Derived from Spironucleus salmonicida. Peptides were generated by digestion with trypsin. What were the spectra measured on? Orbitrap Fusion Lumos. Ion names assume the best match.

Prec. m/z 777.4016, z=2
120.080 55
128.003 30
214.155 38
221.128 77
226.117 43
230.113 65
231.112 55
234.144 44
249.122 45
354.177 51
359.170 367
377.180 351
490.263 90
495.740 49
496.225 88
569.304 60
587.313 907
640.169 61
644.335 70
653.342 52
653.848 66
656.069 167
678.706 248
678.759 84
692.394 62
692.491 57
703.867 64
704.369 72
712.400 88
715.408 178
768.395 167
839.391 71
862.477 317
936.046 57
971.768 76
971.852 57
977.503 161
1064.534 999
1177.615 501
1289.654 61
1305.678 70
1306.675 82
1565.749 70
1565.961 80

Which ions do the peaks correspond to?
234.14 (y2 +SK) | 587.31 (y5 +PQQ) | 715.41 (y6 +K) | 862.48 (y7 +F) | 977.50 (y8 +D) | 1177.62 (y10 +IS) | 1305.68 (y11 +Q) | 653.34 (y11²⁺) | 703.87 (y12²⁺ +T) | 249.12 (b2 +FT) | 377.18 (b3 +Q) | 490.26 (b4 +I) | 839.39 (b7 +SDF) | 1064.53 (b9 +KP) | 569.30 (y5-H2O) | 644.34 (y11-H2O²⁺) | 231.11 (b2-H2O) | 359.17 (b3-H2O) | 221.13 (a2) | 768.40 (p-H2O²⁺) | 226.12 (int PQ) | 230.11 (int TQ) | 354.18 (int PQQ) | 120.08 (immonium F) | 653.85 (y11²⁺ 13C) | 704.37 (y12²⁺ 13C) | 1306.68 (y11 13C)

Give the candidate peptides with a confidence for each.
- FTQISDFKPQQSK | very high

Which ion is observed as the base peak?
The peak at m/z 1064.534 is the ion b9, which here means the first 9 residues (FTQISDFKP), charge 1+.

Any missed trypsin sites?
No, none.

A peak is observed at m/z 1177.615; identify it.
For m/z 1177.615, the assignment is y10: the last 10 residues (ISDFKPQQSK), charge 1+.